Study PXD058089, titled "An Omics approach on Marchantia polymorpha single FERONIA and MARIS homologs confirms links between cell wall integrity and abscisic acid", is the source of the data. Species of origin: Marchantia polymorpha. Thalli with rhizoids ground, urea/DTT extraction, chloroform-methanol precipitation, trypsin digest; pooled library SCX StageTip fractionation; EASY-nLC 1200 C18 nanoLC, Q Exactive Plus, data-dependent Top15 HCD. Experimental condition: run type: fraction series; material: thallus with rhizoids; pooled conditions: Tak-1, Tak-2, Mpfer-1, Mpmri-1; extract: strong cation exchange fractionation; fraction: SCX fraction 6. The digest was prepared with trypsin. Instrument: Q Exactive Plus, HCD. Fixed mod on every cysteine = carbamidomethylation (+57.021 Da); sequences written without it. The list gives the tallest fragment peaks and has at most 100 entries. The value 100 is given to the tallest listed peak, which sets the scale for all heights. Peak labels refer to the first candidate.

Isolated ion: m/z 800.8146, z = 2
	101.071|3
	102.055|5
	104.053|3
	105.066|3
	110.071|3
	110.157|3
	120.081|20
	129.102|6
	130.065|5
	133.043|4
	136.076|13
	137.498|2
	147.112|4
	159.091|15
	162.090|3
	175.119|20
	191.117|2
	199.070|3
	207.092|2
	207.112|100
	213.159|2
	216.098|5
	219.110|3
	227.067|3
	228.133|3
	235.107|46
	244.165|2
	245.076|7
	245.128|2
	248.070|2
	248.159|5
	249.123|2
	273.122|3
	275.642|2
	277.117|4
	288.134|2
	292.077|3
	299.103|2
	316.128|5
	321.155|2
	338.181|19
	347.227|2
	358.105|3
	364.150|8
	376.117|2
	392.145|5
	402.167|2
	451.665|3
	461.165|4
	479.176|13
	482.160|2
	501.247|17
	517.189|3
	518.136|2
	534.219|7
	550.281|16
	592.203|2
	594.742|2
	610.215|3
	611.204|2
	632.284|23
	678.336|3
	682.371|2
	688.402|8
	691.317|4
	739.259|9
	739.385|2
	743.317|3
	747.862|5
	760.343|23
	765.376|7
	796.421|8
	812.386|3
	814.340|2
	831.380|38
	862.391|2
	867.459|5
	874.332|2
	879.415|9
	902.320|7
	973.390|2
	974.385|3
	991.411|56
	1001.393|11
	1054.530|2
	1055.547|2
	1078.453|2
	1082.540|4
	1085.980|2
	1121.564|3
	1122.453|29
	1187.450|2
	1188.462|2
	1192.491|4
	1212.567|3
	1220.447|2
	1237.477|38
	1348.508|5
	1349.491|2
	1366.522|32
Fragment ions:
175.119	y1
338.181	y2
501.247	y3
632.284	y4
760.343	y5
831.380	y6
991.411	y7
1122.453	y8
1237.477	y9
1366.522	y10
235.107	b2
364.150	b3
479.176	b4
610.215	b5
321.155	y2-NH3
743.317	y5-NH3
974.385	y7-NH3
1220.447	y9-NH3
1348.508	y10-H2O
1349.491	y10-NH3
461.165	b4-H2O
592.203	b5-H2O
207.112	a2
227.067	int. ED-H2O
245.076	int. ED
249.123	int. FE-CO
277.117	int. FE
292.077	int. MC
358.105	int. EDM-H2O
376.117	int. EDM
392.145	int. FED
101.071	Q immonium
102.055	E immonium
104.053	M immonium
120.081	F immonium
133.043	C(cam) immonium
136.076	Y immonium
Likeliest peptide: SFEDMCAQMYYR 99%
Elemental formula: C68H97N17O22S3
Theoretical neutral mass: 1599.6156 Da
Share of listed intensity explained: 70%
Organism: Marchantia polymorpha